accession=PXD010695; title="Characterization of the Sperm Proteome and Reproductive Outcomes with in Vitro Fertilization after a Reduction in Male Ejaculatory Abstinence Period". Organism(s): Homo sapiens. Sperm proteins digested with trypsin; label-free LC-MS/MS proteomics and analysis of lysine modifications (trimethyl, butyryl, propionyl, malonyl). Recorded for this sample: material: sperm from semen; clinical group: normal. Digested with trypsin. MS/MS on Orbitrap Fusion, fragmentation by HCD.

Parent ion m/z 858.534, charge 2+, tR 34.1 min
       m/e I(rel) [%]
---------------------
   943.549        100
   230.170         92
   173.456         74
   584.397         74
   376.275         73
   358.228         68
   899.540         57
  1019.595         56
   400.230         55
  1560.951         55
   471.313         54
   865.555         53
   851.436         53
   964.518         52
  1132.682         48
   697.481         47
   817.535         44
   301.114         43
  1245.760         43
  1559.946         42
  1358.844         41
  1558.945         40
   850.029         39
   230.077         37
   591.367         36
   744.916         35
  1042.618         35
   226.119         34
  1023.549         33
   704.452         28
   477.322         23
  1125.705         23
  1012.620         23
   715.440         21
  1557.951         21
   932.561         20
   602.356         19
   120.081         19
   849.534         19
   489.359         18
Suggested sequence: (+229.16)-QLLLSDILNTK(+229.16)
How sure: 99%
Not ruled out: nothing close
Modified residues: a TMT 6/10/11-plex tag on the N-terminus and a TMT 6/10/11-plex tag on K11
Molecular formula: C72[13C]8H140N16[15N]2O22
Calculated mass: 1715.0599 Da
Intensity explained: 52%
Backbone bonds with an ion: 10 of 10
From protein: Leucine-rich repeat transmembrane protein CCDC168 (CCDC168, Q8NDH2)
Organism: Homo sapiens
Observed mass: 1715.053 Da
Interpreted peaks:
ion	m/z
cleaved tag	230.170
b1	358.228
y1	376.275
b2	471.313
y2	477.322
b3	584.397
y3	591.367
b4	697.481
y4	704.452
y5	817.535
parent-H2O²⁺	849.534
parent-NH3²⁺	850.029
b6	899.540
y6	932.561
b7	1012.620
y7	1019.595
b8	1125.705
y8	1132.682
y9	1245.760
y10	1358.844